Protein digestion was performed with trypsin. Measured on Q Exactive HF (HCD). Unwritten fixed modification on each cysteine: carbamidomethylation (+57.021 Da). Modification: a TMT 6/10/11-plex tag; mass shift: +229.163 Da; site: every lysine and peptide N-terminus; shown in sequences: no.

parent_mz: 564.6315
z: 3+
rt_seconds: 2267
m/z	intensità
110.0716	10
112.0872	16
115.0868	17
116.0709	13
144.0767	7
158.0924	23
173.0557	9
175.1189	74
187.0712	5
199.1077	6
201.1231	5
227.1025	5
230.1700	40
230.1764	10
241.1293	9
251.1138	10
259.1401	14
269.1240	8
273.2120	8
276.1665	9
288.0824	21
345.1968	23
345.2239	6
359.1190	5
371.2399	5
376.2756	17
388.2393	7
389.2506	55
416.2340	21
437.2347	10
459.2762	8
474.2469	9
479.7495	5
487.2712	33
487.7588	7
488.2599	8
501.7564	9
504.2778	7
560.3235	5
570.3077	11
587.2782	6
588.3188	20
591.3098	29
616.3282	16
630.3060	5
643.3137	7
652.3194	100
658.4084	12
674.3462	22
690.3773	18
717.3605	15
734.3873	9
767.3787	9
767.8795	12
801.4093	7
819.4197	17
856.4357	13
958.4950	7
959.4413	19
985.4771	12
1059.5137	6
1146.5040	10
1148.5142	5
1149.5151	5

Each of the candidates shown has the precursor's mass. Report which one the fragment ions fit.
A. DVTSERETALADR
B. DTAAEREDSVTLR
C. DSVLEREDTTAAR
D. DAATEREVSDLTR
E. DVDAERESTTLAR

Select D (DAATEREVSDLTR).

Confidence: confident, 99%
Assigned peaks: {"652.3194": "b10²⁺", "175.1189": "y1", "389.2506": "y3", "230.1700": "whole tag", "487.2712": "b3", "591.3098": "y5", "158.0924": "y1-NH3", "345.1968": "b1", "674.3462": "y12²⁺", "416.2340": "b2", "588.3188": "b4", "690.3773": "y6", "819.4197": "y7", "112.0872": "imm(R-NH3)", "717.3605": "b5", "259.1401": "y2-NH3", "856.4357": "b6-NH3", "985.4771": "b7-NH3", "570.3077": "b4-H2O", "437.2347": "b6²⁺", "276.1665": "y2", "501.7564": "b7²⁺", "488.2599": "y8²⁺", "459.2762": "a3", "801.4093": "y7-H2O", "504.2778": "y4", "388.2393": "a2", "643.3137": "b10-H2O²⁺", "958.4950": "y8-NH3", "371.2399": "y3-H2O", "479.7495": "y8-NH3²⁺", "560.3235": "a4"}